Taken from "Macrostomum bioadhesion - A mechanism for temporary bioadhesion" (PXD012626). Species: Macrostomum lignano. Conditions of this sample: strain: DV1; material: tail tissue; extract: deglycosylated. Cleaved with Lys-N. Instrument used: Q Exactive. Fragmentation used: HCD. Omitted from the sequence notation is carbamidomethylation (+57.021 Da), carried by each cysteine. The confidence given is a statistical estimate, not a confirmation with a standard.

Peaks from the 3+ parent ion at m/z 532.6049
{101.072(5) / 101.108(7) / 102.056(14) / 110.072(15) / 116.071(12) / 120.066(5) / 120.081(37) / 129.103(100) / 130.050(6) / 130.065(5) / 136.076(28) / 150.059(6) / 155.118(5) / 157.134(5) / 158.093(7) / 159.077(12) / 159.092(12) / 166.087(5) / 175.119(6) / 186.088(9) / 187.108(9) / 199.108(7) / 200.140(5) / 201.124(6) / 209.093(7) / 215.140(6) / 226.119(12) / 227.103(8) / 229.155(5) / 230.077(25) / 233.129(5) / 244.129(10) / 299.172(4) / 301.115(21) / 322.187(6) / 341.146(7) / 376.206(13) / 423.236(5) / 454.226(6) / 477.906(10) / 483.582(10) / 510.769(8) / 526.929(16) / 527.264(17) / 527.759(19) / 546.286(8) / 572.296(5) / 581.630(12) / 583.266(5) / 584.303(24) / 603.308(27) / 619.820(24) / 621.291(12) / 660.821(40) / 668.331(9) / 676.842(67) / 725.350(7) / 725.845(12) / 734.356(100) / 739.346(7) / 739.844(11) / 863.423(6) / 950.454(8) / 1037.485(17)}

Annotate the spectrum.
166.087 = y1, 322.187 = y2, 376.206 = y5^2+, 527.759 = y8^2+, 584.303 = y9^2+, 619.820 = y10^2+, 676.842 = y11^2+, 734.356 = y12^2+, 244.129 = b2, 621.291 = y4-NH3, 863.423 = y6-NH3, 950.454 = y7-NH3, 1037.485 = y8-NH3, 668.331 = y11-NH3^2+, 725.350 = y12-H2O^2+, 725.845 = y12-NH3^2+, 226.119 = b2-H2O, 227.103 = b2-NH3, 341.146 = b3-NH3, 101.108 = a1, 526.929 = parent-NH3^3+, 158.093 = int(NA-CO), 186.088 = int(NA), 201.124 = int(LS), 230.077 = int(DN), 299.172 = int(NAL), 301.115 = int(DNA), 102.056 = Imm-E, 120.081 = Imm-F, 527.264 = parent-NH3^3+ isotope

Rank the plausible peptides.
KDNALSSEICRRF
Conf.: 99%

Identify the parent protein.
WSC domain-containing protein (A0A1I8FX32), residues 170 to 182 (other genes whose proteins hold it: 2).